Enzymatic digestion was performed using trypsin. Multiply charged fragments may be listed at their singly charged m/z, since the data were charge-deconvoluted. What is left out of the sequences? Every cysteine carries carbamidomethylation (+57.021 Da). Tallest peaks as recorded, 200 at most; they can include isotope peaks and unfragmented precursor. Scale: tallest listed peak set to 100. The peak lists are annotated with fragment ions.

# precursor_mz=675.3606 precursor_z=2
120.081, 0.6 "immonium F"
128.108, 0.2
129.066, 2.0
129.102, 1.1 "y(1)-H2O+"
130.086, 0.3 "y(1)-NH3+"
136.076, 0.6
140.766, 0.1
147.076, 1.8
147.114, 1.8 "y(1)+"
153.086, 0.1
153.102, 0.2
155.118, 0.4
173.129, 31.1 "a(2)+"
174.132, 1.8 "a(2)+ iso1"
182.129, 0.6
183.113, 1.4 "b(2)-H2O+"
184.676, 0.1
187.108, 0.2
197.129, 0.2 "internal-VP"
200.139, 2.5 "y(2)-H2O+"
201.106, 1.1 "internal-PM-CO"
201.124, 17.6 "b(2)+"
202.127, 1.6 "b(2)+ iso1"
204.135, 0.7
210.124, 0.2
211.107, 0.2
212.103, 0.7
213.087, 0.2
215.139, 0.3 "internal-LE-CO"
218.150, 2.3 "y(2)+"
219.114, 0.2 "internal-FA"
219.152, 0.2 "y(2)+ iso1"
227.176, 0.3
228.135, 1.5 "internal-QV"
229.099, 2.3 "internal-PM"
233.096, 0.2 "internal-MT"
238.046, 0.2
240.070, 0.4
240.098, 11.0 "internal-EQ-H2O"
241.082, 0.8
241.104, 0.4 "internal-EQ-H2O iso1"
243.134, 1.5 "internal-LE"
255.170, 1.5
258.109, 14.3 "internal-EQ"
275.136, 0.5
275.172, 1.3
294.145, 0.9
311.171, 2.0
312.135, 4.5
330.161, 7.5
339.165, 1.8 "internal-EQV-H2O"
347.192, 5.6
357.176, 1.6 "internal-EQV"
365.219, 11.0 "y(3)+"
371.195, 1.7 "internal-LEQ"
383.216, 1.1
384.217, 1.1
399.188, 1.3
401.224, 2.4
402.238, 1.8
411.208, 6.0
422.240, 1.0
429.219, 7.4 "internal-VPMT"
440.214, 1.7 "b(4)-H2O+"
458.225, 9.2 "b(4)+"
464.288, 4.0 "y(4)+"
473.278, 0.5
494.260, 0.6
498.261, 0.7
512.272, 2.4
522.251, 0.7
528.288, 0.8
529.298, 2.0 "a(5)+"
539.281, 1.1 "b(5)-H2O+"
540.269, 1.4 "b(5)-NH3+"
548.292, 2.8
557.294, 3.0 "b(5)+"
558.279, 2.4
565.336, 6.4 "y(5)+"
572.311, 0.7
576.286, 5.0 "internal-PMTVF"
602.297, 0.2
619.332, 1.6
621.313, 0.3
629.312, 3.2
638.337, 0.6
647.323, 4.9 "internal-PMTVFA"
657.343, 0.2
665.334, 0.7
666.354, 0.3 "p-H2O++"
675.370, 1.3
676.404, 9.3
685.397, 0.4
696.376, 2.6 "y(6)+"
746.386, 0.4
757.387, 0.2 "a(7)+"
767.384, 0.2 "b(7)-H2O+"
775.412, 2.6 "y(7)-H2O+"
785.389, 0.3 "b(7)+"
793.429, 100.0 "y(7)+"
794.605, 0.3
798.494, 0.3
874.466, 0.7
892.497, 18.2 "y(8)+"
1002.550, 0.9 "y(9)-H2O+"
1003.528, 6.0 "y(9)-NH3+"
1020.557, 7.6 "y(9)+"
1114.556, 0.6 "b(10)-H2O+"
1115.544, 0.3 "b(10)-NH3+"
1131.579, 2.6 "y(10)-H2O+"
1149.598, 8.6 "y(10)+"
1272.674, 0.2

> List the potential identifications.
SLEQVPMTVFAK
Estimated confidence: secure